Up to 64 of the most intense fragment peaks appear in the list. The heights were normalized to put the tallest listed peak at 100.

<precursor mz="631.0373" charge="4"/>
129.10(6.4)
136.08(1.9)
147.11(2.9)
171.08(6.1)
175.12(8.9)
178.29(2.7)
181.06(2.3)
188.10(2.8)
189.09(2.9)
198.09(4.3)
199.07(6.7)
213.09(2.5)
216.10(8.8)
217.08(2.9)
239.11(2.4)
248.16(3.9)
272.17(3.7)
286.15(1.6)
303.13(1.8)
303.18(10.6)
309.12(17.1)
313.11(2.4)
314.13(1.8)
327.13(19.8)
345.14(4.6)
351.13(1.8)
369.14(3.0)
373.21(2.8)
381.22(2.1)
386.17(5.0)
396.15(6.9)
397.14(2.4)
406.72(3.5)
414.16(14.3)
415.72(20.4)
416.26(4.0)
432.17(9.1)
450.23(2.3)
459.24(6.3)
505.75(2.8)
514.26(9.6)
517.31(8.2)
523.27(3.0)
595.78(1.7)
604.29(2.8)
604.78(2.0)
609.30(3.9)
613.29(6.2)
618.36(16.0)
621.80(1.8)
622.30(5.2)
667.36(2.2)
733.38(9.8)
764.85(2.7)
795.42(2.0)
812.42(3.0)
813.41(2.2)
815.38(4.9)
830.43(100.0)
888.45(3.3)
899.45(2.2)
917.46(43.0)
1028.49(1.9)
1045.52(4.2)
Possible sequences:
* THSTHPDDEDSGPYKHISPGDTK: 0.60
* something unlisted: 0.40
Fragment assignments: y1-H2O = 129.10, imm(Y) = 136.08, y1 = 147.11, b2 = 239.11, y2 = 248.16, y6 = 604.29
Probably mixed in: ESQSPDTTIQR, charge 2, m/z 631.31; its peaks: y1 = 175.12, b2 = 217.08, y2 = 303.18, b3 = 345.14, y3 = 416.26, b4 = 432.17, y4 = 517.31, y5 = 618.36, y6 = 733.38, y7 = 830.43, y8 = 917.46, y9 = 1045.52

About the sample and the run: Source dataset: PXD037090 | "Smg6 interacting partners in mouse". This sample is of Mus musculus origin. Digestion of the proteins employed trypsin. Instrument: LTQ Orbitrap Elite (fragmentation by HCD).